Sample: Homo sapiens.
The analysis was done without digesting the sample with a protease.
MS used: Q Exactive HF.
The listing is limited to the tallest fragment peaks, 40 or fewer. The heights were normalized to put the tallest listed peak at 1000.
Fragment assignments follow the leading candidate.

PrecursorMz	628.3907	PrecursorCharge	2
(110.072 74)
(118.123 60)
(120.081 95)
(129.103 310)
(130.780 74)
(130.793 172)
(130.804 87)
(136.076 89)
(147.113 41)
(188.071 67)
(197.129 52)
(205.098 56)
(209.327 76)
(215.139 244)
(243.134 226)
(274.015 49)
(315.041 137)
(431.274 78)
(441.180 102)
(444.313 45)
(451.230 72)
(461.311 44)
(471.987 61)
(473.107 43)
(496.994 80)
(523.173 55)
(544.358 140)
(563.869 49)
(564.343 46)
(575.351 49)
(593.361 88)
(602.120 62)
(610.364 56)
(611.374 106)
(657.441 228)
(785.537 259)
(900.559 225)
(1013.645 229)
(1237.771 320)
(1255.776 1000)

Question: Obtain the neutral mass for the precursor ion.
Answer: First m/z − 1.00728, then × 2: 1254.767 Da.

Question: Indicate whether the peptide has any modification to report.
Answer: Modifications to report: none.

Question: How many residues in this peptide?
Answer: Number of residues: 10.

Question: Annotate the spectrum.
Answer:
| m/z | ion |
|---|---|
| 147.113 | y1 |
| 431.274 | y3 |
| 544.358 | y4 |
| 657.441 | y5 |
| 785.537 | y6 |
| 900.559 | y7 |
| 1013.645 | y8 |
| 563.869 | y9^2 |
| 243.134 | b2 |
| 129.103 | y1-H2O |
| 215.139 | a2 |
| 1255.776 | p |

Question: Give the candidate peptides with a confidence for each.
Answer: ELLDKILRQK 99%

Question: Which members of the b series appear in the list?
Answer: b2.

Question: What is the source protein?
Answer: Ribosomal protein S6 kinase alpha-1 (RPS6KA1, Q15418), residues 496 to 505; number of other genes with the same peptide: 1.

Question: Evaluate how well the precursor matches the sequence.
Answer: By calculation the m/z is 628.3903, which means an error of +0.7 ppm.

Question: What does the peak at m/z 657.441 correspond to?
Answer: The annotation at m/z 657.441 is y5, which stands for the last 5 residues (ILRQK), charge 1+.